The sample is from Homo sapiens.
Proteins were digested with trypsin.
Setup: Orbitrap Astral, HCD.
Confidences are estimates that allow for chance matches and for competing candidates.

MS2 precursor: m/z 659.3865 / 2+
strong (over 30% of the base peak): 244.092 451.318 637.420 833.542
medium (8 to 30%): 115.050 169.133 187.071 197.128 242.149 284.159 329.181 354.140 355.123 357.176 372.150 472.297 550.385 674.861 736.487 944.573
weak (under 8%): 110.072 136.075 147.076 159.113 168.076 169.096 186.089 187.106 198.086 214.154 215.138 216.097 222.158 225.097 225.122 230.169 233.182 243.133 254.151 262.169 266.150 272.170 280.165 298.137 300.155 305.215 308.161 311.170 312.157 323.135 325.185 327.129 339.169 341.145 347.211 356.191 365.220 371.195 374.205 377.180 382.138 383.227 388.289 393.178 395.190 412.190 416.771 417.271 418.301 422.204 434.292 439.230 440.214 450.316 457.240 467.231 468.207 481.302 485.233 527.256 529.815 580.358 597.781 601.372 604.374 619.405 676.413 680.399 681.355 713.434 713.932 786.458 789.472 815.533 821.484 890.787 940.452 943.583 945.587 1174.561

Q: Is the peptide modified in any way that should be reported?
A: Yes (a TMTpro tag on K10).

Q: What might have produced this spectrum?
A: GGEIQPVSVK[+304.2071] - 99%

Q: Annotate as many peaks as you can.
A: b2 (115.050), internal VS-CO (159.113), internal VS-H2O (169.096), internal PV-CO (169.133), internal GE (187.071), internal VS (187.106), internal PV (197.128), internal IQ-CO (214.154), internal EI-CO (215.138), a3 (216.097), internal EI-H2O (225.122), internal IQ (242.149), internal EI (243.133), b3 (244.092), internal PVS-H2O (266.150), internal PVS (284.159), internal GEI (300.155), tag ion (305.215), internal QPV (325.185), a4 (329.181), b4-H2O (339.169), b4 (357.176), internal PVSV (383.227), y5 2+ (417.271), y1-NH3 (434.292), y1 (451.318), a5 (457.240), b5-NH3 (468.207), y6-H2O 2+ (472.297), y6 2+ (481.302), b5 (485.233), y2 (550.385), y3-H2O (619.405), y3 (637.420), b7 (681.355), y4 (736.487), y5-H2O (815.533), y5 (833.542), y6-H2O (943.583), y6-NH3 (944.573)